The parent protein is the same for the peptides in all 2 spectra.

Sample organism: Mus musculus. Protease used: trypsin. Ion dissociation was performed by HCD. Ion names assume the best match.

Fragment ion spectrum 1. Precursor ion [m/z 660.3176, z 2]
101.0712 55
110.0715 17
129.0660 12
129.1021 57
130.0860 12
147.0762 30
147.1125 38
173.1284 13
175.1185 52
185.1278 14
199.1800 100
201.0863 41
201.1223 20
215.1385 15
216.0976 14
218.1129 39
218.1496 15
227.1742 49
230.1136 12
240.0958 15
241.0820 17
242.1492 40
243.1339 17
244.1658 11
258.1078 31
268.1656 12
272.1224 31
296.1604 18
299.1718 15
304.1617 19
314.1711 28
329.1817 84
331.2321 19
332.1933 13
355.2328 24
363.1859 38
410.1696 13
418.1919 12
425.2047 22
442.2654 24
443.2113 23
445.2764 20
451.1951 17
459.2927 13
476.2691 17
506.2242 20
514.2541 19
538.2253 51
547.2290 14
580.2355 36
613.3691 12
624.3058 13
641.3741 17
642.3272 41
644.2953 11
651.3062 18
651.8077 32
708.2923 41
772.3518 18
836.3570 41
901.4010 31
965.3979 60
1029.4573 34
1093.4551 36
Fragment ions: 175.12 = y1 | 304.16 = y2 | 451.20 = y3 | 580.24 = y4 | 708.29 = y5 | 836.36 = y6 | 965.40 = y7 | 1093.46 = y8 | 547.23 = y8++ | 227.17 = b2 | 355.23 = b3 | 644.30 = y5-CH4SO | 772.35 = y6-CH4SO | 410.17 = y6-NH3++ | 901.40 = y7-CH4SO | 1029.46 = y8-CH4SO | 538.23 = y8-H2O++ | 199.18 = a2 | 651.31 = prec-H2O++ | 651.81 = prec-NH3++ | 101.07 = immonium Q
Peptide: ILQEQQEM(ox)ER
P(correct): 99%

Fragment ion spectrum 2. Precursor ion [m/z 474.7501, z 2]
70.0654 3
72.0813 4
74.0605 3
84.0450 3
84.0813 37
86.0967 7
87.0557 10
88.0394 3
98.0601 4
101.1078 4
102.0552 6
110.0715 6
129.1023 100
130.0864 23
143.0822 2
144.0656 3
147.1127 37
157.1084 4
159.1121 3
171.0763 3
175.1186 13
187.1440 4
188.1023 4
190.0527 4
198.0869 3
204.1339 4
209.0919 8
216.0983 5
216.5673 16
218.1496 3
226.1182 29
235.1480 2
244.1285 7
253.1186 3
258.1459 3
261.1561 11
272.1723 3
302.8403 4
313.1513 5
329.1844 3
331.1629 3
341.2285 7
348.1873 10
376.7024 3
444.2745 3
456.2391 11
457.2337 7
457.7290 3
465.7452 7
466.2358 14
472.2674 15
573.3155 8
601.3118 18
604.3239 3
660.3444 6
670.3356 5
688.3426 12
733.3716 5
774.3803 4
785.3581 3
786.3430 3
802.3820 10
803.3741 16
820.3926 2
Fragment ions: 147.11 = y1 | 261.16 = y2 | 348.19 = y3 | 341.23 = b3 | 472.27 = b4 | 601.31 = b5 | 688.34 = b6 | 802.38 = b7 | 129.10 = y1-H2O | 130.09 = y1-NH3 | 244.13 = y2-NH3 | 331.16 = y3-NH3 | 774.38 = y7-H2O | 670.34 = b6-H2O | 785.36 = b7-NH3 | 444.27 = a4 | 573.32 = a5 | 660.34 = a6 | 465.75 = prec-H2O++ | 466.24 = prec-NH3++ | 84.05 = immonium E-H2O | 84.08 = immonium K-NH3 | 86.10 = immonium L/I | 87.06 = immonium N | 101.11 = immonium K | 102.06 = immonium E
Peptide: RLAMESNK
P(correct): 99%

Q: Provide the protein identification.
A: Harmonin (Ush1c, Q9ES64).

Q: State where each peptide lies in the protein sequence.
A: RLAMESNK (322-329), ILQEQQEMER (330-339).

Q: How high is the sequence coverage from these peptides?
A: Covered residues: 18/910 (2%).